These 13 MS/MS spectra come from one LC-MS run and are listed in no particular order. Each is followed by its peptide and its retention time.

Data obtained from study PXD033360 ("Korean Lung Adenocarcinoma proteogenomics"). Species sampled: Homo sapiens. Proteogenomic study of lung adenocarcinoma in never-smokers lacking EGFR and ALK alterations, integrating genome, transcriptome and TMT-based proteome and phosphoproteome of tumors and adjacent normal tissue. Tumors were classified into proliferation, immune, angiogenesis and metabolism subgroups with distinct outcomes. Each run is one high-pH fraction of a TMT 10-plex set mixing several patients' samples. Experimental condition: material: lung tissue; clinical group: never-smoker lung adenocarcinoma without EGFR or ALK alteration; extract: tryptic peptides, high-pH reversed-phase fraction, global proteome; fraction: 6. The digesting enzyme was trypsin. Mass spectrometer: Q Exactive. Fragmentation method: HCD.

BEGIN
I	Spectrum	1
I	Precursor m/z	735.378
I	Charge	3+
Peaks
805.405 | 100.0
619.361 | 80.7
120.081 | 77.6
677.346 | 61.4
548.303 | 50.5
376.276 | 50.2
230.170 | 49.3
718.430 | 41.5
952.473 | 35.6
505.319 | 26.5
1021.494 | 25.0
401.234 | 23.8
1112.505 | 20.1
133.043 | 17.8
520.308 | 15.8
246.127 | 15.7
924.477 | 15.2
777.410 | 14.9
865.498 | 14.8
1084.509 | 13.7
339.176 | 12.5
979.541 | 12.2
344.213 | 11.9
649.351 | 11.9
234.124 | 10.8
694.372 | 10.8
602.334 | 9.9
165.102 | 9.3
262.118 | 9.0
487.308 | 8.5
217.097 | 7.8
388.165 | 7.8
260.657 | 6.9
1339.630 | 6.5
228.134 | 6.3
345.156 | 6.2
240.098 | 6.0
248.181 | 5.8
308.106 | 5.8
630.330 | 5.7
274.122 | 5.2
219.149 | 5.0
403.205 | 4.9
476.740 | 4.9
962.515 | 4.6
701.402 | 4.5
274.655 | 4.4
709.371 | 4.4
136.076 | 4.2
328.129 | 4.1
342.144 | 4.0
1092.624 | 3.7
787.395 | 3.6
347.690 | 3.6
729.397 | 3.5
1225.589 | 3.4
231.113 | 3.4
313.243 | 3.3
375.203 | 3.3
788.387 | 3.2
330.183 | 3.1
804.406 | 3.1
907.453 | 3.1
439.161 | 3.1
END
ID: (tmt)-NGFEQFC(cam)INFVNEK(tmt)
Confidence: very strong, 99%
Assignments: 120.081 imm F | 133.043 imm C(cam) | 228.134 int IN | 230.170 tag ion | 234.124 int NF-CO | 246.127 int C(cam)I-CO | 262.118 int NF | 274.122 int C(cam)I | 308.106 int FC(cam) | 344.213 b1 | 375.203 int INF | 376.276 y1 | 388.165 int C(cam)IN | 401.234 b2 | 487.308 y2-H2O | 505.319 y2 | 520.308 a3 | 548.303 b3 | 602.334 y3-NH3 | 619.361 y3 | 649.351 a4 | 677.346 b4 | 701.402 y4-NH3 | 718.430 y4 | 777.410 a5 | 787.395 b5-H2O | 805.405 b5 | 865.498 y5 | 924.477 a6 | 952.473 b6 | 962.515 y6-NH3 | 979.541 y6 | 1084.509 a7 | 1092.624 y7 | 1112.505 b7 | 1225.589 b8 | 1339.630 b9
Retention time: 162.1 min

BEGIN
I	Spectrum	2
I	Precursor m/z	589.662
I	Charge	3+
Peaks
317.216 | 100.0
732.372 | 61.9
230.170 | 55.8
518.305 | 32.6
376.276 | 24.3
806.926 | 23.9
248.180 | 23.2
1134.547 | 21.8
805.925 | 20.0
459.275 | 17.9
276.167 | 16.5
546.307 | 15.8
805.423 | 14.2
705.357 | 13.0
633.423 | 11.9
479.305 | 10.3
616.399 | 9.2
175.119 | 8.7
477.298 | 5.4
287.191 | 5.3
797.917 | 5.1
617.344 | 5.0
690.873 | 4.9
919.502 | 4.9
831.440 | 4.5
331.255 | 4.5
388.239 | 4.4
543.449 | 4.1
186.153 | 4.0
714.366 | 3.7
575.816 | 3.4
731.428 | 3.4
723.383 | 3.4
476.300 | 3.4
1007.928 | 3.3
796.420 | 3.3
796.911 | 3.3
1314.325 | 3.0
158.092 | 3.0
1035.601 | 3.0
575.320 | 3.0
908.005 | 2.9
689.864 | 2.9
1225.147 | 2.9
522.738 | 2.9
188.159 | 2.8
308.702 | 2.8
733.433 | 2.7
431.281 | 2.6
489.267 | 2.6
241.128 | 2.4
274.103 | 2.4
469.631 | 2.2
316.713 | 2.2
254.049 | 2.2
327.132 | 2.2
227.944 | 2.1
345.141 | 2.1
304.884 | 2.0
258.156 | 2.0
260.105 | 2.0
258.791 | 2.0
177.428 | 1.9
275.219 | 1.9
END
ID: (tmt)-GTASADVSTDTRK(tmt)
Confidence: very strong, 99%
Assignments: 230.170 tag ion | 258.156 int TR | 274.103 int SAD | 287.191 b1 | 308.702 y3-NH3^2 | 317.216 y3^2 | 345.141 int ASAD | 376.276 y1 | 388.239 b2 | 431.281 a3 | 459.275 b3 | 518.305 y7^2 | 546.307 b4 | 575.816 y8^2 | 616.399 y3-NH3 | 617.344 b5 | 633.423 y3 | 714.366 b6-H2O | 731.428 y4-NH3 | 732.372 b6 | 831.440 b7 | 919.502 y6-NH3 | 1035.601 y7 | 1134.547 b10
Retention time: 75.6 min

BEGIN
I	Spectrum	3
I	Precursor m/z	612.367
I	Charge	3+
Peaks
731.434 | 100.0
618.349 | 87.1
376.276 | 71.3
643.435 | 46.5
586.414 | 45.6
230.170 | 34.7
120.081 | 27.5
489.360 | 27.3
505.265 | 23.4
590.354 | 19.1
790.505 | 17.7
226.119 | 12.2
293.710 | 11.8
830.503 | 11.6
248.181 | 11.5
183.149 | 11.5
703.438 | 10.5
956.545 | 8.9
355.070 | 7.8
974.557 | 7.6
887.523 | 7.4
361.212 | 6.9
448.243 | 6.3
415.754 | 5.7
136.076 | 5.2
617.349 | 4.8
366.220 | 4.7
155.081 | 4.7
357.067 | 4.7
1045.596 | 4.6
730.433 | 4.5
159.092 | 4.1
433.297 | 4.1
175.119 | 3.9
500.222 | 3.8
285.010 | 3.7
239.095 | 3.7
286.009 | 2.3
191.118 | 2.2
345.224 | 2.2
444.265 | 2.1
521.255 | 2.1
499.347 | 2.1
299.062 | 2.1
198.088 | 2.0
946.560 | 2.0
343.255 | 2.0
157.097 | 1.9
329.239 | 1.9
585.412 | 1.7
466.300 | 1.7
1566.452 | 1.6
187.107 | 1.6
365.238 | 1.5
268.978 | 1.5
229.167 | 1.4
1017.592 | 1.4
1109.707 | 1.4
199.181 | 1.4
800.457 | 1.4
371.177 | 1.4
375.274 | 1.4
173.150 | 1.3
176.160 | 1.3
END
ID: (tmt)-MSGLIVGSAFGPIK(tmt)
Confidence: very strong, 99%
Assignments: 120.081 imm F | 155.081 int GP | 157.097 int VG | 230.170 tag ion | 293.710 y3^2 | 361.212 b1 | 376.276 y1 | 448.243 b2 | 489.360 y2 | 505.265 b3 | 586.414 y3 | 590.354 a4 | 618.349 b4 | 643.435 y4 | 703.438 a5 | 731.434 b5 | 790.505 y5 | 830.503 b6 | 887.523 b7 | 946.560 a8 | 956.545 b8-H2O | 974.557 b8 | 1017.592 a9 | 1045.596 b9
Retention time: 164.5 min

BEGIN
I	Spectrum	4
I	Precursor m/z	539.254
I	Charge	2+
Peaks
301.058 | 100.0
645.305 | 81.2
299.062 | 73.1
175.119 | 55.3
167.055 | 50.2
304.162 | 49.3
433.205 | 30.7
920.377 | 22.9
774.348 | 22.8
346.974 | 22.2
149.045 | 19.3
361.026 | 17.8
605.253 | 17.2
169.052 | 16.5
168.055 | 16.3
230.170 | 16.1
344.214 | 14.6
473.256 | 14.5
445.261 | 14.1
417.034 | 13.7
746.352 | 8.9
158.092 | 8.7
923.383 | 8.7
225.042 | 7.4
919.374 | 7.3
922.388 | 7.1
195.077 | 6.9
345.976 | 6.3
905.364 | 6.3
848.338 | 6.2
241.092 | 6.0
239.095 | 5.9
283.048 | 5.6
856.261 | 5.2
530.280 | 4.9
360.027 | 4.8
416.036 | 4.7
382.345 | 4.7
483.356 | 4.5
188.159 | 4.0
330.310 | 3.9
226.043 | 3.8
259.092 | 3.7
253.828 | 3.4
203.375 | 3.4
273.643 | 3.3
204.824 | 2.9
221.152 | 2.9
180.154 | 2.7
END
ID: (tmt)-NEGDEER
Confidence: very strong, 99%
Assignments: 158.092 y1-NH3 | 175.119 y1 | 230.170 tag ion | 304.162 y2 | 344.214 b1 | 433.205 y3 | 445.261 a2 | 473.256 b2 | 530.280 b3 | 605.253 y5 | 645.305 b4 | 746.352 a5 | 774.348 b5
Retention time: 47.6 min

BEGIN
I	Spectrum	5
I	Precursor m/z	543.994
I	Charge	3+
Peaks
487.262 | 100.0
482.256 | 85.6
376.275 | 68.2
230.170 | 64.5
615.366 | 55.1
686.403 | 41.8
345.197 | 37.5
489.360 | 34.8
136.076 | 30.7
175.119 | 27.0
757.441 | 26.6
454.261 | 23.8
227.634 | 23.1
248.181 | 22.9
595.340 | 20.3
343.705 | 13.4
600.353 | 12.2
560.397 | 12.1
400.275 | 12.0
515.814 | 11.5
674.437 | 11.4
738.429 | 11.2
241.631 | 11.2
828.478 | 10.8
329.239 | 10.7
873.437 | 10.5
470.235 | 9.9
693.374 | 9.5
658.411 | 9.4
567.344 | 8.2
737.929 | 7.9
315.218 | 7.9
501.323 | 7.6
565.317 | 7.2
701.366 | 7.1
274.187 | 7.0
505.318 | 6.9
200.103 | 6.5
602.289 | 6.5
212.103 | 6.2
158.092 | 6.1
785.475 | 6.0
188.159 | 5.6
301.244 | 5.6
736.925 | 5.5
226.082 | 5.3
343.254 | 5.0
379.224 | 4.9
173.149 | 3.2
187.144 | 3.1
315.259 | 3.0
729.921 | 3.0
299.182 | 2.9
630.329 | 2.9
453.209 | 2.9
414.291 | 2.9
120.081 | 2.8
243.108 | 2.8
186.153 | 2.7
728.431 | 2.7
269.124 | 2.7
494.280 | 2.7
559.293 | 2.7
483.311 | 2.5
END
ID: (tmt)-VATNAAAQNAIK(tmt)
Confidence: very strong, 99%
Assignments: 230.170 tag ion | 301.244 a1 | 329.239 b1 | 376.275 y1 | 400.275 b2 | 483.311 b3-H2O | 489.360 y2 | 501.323 b3 | 560.397 y3 | 615.366 b4 | 658.411 a5 | 674.437 y4 | 686.403 b5 | 757.441 b6 | 785.475 y5-NH3 | 828.478 b7
Likely interfering peptide: (tmt)-DHLYGTLDPNTR, charge 3, m/z 544.28; its peaks: 175.119 y1 | 482.256 b2 | 487.262 y4 | 595.340 b3 | 602.289 y5 | 873.437 y8
Retention time: 101.2 min

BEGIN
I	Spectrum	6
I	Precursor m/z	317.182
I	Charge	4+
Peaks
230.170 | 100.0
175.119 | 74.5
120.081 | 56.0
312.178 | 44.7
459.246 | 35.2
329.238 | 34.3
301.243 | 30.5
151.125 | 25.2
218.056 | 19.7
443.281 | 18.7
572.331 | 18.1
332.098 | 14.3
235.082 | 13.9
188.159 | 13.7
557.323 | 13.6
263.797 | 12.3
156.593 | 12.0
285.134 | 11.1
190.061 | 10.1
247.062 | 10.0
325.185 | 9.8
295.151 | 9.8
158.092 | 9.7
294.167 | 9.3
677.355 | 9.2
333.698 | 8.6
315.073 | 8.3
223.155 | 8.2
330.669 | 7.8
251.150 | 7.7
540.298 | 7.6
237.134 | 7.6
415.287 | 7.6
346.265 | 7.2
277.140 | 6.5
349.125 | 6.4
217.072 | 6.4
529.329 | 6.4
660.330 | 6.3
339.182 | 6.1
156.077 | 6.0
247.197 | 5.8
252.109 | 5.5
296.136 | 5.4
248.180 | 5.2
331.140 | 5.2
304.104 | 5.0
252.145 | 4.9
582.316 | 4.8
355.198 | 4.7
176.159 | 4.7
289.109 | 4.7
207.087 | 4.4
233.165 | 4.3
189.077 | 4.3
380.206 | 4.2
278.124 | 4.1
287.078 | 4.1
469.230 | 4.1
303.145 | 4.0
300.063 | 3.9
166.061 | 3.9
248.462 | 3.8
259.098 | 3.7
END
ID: (tmt)-VNNHLFHR
Confidence: very strong, 99%
Assignments: 120.081 imm F | 156.593 y2^2 | 158.092 y1-NH3 | 175.119 y1 | 223.155 int HL-CO | 230.170 tag ion | 237.134 y5^3 | 251.150 int HL | 252.109 int NH | 285.134 int FH | 294.167 y2-H2O | 295.151 y2-NH3 | 301.243 a1 | 312.178 y2 | 329.238 b1 | 339.182 b4-NH3^2 | 355.198 y5^2 | 415.287 a2 | 443.281 b2 | 459.246 y3 | 529.329 a3 | 540.298 b3-NH3 | 557.323 b3 | 572.331 y4 | 677.355 b4-NH3
Retention time: 74.5 min

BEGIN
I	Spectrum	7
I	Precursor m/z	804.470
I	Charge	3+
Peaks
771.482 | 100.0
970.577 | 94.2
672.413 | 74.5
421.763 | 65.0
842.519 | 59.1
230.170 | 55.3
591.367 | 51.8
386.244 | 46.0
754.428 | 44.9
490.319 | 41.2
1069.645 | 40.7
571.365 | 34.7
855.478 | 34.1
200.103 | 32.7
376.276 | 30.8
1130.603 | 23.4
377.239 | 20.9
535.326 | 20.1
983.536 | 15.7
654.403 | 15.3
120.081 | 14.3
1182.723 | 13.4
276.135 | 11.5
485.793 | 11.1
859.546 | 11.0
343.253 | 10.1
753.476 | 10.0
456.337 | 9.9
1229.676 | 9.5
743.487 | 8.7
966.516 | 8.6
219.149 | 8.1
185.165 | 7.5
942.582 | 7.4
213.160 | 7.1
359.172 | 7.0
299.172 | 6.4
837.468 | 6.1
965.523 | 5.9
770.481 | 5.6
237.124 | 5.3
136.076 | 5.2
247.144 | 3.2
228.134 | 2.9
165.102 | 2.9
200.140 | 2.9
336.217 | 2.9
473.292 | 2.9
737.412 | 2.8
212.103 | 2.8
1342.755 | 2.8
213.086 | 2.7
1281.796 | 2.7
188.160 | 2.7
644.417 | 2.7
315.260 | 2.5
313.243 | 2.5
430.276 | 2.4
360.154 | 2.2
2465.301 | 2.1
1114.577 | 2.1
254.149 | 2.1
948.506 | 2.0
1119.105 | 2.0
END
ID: (tmt)-IIDTVAQVIVFQTYTNK(tmt)
Confidence: very strong, 99%
Assignments: 120.081 imm F | 136.076 imm Y | 185.165 int VI-CO | 200.103 int AQ | 200.140 int QV-CO | 213.160 int VI | 219.149 int VF-CO | 228.134 int QV | 230.170 tag ion | 247.144 int VF | 276.135 int FQ | 299.172 int VAQ | 315.260 a1 | 343.253 b1 | 376.276 y1 | 456.337 b2 | 473.292 y2-NH3 | 490.319 y2 | 571.365 b3 | 591.367 y3 | 644.417 a4 | 654.403 b4-H2O | 672.413 b4 | 743.487 a5 | 753.476 b5-H2O | 754.428 y4 | 771.482 b5 | 837.468 y5-H2O | 842.519 b6 | 855.478 y5 | 942.582 a7 | 965.523 y6-H2O | 966.516 y6-NH3 | 970.577 b7 | 983.536 y6 | 1069.645 b8 | 1130.603 y7 | 1182.723 b9 | 1229.676 y8 | 1281.796 b10 | 1342.755 y9
Retention time: 179.3 min

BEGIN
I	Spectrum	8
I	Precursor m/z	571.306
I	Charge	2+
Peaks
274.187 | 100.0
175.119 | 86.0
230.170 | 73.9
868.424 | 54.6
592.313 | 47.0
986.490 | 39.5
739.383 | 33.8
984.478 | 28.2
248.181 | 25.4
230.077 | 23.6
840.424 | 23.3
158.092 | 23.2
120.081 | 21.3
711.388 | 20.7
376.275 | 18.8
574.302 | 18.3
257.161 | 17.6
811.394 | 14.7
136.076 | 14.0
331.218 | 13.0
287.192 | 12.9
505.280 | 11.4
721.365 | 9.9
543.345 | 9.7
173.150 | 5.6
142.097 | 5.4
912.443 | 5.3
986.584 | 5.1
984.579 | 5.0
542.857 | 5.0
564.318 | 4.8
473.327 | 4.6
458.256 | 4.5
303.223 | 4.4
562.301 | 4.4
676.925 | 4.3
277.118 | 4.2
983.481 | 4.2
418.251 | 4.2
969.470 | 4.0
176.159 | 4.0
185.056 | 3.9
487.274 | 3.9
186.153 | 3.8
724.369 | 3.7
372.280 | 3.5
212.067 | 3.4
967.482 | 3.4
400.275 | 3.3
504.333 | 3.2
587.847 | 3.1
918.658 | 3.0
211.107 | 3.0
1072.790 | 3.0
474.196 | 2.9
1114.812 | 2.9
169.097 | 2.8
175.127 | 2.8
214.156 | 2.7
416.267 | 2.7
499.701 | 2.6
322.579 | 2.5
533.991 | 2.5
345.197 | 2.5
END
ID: (tmt)-TSSSFEVR
Confidence: very strong, 99%
Assignments: 120.081 imm F | 158.092 y1-NH3 | 175.119 y1 | 230.170 tag ion | 257.161 y2-NH3 | 274.187 y2 | 277.118 int FE | 303.223 a1 | 331.218 b1 | 418.251 b2 | 487.274 b3-H2O | 505.280 b3 | 562.301 precursor-H2O^2 | 564.318 a4 | 574.302 b4-H2O | 592.313 b4 | 711.388 a5 | 721.365 b5-H2O | 724.369 y6 | 739.383 b5 | 811.394 y7 | 840.424 a6 | 868.424 b6 | 967.482 b7
Retention time: 90.2 min

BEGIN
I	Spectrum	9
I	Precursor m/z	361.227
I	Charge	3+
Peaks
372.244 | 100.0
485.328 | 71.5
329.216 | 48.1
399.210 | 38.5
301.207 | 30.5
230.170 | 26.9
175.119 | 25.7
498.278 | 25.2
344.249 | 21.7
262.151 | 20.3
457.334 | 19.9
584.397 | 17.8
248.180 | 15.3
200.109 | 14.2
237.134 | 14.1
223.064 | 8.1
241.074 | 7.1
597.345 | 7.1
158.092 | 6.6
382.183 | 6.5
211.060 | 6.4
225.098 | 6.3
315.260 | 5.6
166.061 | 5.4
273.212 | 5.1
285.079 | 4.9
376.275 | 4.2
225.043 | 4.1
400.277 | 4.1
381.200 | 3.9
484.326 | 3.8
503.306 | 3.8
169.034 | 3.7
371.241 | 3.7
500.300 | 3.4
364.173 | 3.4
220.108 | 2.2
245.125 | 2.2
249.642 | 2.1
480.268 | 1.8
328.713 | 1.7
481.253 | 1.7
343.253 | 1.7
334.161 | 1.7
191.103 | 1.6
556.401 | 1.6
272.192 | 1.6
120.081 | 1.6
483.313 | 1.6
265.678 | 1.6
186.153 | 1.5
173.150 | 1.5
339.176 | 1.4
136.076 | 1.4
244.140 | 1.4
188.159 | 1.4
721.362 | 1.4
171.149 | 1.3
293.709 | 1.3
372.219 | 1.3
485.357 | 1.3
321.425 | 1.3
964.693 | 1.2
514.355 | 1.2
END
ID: (tmt)-AAIVVHSR
Confidence: very strong, 99%
Assignments: 158.092 y1-NH3 | 175.119 y1 | 191.103 y3-H2O^2 | 200.109 y3^2 | 225.098 int HS | 230.170 tag ion | 237.134 int VH | 244.140 y2-H2O | 245.125 y2-NH3 | 249.642 y4^2 | 262.151 y2 | 273.212 a1 | 301.207 b1 | 344.249 a2 | 372.244 b2 | 381.200 y3-H2O | 382.183 y3-NH3 | 399.210 y3 | 457.334 a3 | 480.268 y4-H2O | 481.253 y4-NH3 | 485.328 b3 | 498.278 y4 | 556.401 a4 | 584.397 b4 | 597.345 y5
Retention time: 72.3 min

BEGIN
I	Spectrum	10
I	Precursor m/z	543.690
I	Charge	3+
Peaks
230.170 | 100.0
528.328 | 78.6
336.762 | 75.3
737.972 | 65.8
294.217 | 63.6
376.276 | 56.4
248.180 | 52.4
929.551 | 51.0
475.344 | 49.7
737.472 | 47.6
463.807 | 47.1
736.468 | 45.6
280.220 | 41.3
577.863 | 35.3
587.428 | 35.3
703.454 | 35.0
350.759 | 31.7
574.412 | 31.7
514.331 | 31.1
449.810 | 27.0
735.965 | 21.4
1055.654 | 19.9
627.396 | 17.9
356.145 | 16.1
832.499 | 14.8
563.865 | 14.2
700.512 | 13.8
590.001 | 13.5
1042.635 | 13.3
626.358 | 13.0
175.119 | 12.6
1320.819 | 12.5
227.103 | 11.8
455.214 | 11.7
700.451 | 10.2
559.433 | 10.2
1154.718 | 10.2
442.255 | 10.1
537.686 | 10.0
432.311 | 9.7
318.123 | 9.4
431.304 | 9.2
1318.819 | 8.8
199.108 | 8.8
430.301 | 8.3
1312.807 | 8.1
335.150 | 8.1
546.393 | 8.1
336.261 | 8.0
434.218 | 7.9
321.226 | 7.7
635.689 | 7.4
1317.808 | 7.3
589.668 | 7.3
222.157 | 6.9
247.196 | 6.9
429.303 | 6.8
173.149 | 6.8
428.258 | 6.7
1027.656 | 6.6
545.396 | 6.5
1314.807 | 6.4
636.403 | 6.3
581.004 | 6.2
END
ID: (tmt)-K(tmt)LPEEVVK(tmt)
Confidence: very strong, 99%
Assignments: 199.108 int PE-CO | 227.103 int PE | 230.170 tag ion | 294.217 b1^2 | 350.759 b2^2 | 356.145 int PEE | 376.276 y1 | 455.214 int PEEV | 463.807 b4^2 | 475.344 y2 | 528.328 b5^2 | 537.686 precursor-H2O^3 | 559.433 a1 | 574.412 y3 | 577.863 b6^2 | 587.428 b1 | 627.396 b7^2 | 700.512 b2 | 703.454 y4 | 832.499 y5 | 929.551 y6 | 1027.656 a5 | 1042.635 y7 | 1055.654 b5 | 1154.718 b6
Retention time: 109.8 min

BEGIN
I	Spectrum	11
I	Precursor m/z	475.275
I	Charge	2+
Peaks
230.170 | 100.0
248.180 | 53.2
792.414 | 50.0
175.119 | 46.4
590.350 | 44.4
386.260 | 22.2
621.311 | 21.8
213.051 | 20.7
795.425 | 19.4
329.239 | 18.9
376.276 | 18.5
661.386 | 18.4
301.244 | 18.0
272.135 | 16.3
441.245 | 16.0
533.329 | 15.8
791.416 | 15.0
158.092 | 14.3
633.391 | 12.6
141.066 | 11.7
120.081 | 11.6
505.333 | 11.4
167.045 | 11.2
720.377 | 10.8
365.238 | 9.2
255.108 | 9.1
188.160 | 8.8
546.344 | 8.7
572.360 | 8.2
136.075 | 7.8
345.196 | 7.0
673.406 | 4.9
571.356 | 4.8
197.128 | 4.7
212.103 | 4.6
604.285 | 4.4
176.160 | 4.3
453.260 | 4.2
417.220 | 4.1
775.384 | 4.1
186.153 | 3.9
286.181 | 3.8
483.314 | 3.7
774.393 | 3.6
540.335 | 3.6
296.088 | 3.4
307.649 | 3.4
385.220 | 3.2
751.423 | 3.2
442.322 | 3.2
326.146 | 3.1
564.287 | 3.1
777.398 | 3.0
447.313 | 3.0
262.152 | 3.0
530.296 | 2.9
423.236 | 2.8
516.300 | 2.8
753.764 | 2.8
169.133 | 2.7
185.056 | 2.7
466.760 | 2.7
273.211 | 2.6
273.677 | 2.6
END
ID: (tmt)-VGFGANR
Confidence: very strong, 99%
Assignments: 120.081 imm F | 158.092 y1-NH3 | 175.119 y1 | 230.170 tag ion | 272.135 y2-NH3 | 301.244 a1 | 329.239 b1 | 386.260 b2 | 417.220 y4 | 466.760 precursor-NH3^2 | 505.333 a3 | 533.329 b3 | 564.287 y5 | 590.350 b4 | 604.285 y6-NH3 | 621.311 y6 | 633.391 a5 | 661.386 b5
Retention time: 90.0 min

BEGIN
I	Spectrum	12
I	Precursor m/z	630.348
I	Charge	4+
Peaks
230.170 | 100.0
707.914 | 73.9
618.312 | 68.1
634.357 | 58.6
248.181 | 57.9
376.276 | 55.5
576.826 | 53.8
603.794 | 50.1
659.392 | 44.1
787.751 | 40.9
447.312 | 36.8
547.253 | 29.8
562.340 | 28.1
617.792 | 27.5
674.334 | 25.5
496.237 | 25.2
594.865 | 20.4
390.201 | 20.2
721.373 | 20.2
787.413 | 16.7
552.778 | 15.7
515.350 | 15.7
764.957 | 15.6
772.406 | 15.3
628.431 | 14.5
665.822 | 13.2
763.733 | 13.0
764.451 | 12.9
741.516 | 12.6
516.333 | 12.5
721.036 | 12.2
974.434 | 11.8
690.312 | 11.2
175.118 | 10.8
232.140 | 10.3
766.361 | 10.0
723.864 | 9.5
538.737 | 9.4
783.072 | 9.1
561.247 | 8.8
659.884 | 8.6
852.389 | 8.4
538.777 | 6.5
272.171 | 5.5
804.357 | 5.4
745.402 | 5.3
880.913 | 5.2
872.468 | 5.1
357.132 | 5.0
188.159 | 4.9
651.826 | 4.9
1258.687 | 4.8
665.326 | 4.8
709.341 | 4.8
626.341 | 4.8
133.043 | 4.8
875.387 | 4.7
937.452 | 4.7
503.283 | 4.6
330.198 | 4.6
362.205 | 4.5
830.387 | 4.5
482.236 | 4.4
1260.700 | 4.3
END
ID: (tmt)-C(cam)LDGC(cam)RLPESNQTLLRK(tmt)
Confidence: very strong, 99%
Assignments: 133.043 imm C(cam) | 230.170 tag ion | 362.205 a1 | 376.276 y1 | 390.201 b1 | 496.237 b6^2 | 503.283 b2 | 515.350 y2-NH3 | 552.778 b7^2 | 594.865 y8^2 | 618.312 b3 | 628.431 y3-NH3 | 634.357 y14^3 | 659.392 y9^2 | 665.822 b9^2 | 707.914 y10^2 | 709.341 b10^2 | 741.516 y4-NH3 | 764.451 y11^2 | 764.957 y11^2 13C | 766.361 b11^2 | 830.387 b12^2 | 880.913 b13^2 | 937.452 b14^2 | 974.434 b6-NH3
Retention time: 113.8 min

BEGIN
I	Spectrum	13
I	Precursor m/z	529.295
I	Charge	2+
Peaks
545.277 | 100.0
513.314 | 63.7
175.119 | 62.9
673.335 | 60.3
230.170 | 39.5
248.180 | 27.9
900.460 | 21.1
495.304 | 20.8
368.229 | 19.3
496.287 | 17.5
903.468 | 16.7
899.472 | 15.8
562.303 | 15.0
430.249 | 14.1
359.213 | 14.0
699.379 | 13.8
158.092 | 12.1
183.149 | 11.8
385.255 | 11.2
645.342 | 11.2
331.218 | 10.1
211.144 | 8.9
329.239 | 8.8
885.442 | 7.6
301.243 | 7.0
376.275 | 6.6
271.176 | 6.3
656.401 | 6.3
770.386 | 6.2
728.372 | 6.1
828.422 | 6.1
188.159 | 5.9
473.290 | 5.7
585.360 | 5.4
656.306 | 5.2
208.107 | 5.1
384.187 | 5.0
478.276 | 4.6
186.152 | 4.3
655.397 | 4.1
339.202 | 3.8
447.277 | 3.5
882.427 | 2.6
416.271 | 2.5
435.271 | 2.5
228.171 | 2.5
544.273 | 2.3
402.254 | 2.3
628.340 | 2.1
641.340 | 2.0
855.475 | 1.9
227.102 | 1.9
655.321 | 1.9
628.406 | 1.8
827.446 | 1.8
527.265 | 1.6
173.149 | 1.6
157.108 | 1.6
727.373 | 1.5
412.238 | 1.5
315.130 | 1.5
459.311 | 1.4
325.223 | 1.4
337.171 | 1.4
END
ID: (tmt)-EADQPLR
Confidence: very strong, 99%
Assignments: 157.108 y1-H2O | 158.092 y1-NH3 | 175.119 y1 | 183.149 int PL-CO | 211.144 int PL | 230.170 tag ion | 271.176 y2-NH3 | 315.130 int ADQ | 331.218 a1 | 339.202 int QPL | 359.213 b1 | 368.229 y3-NH3 | 385.255 y3 | 402.254 a2 | 412.238 b2-H2O | 430.249 b2 | 495.304 y4-H2O | 496.287 y4-NH3 | 513.314 y4 | 527.265 b3-H2O | 545.277 b3 | 628.340 y5 | 645.342 a4 | 655.321 b4-H2O | 656.306 b4-NH3 | 673.335 b4 | 699.379 y6 | 770.386 b5
Retention time: 74.9 min